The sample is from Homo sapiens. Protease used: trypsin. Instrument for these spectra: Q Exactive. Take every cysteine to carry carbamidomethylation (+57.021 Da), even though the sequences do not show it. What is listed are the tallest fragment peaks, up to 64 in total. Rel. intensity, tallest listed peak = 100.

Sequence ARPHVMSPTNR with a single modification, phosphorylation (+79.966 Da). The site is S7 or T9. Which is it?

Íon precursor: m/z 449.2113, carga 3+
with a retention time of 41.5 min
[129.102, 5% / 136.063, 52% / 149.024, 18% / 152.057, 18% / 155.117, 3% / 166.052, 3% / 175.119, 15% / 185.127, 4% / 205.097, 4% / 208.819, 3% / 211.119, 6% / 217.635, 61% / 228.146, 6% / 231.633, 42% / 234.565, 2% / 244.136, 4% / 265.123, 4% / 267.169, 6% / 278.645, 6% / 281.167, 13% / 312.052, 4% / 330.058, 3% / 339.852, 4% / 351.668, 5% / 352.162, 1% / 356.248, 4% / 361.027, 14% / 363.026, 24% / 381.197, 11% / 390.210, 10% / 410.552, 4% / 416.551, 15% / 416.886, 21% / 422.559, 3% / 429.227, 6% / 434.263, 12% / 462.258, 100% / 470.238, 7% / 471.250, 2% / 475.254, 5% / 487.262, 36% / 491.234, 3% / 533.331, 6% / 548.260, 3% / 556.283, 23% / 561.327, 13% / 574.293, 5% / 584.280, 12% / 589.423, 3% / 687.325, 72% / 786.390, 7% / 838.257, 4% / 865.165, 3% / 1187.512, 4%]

Site = S7; peptide = ARPHVMS[Phospho]PTNR. S7 accounts for y4(2+) at 244.136 and y4 at 487.262, which T9 cannot do.

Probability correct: 99%
Labelled peaks: b4 at 462.26; y6-H3PO4 at 687.33; b4(2+) at 231.63; y4 at 487.26; y5-H3PO4 at 556.28; precursor-H3PO4(3+) 13C at 416.89; y1 at 175.12; precursor-H3PO4(3+) at 416.55; b5(2+) at 281.17; b5 at 561.33; a4 at 434.26; b7-H3PO4(2+) at 381.20; y3 at 390.21; y4-NH3 at 470.24; y7-H3PO4 at 786.39; b2 at 228.15; a5 at 533.33; b2-NH3 at 211.12; y5-H3PO4(2+) at 278.65; y4(2+) at 244.14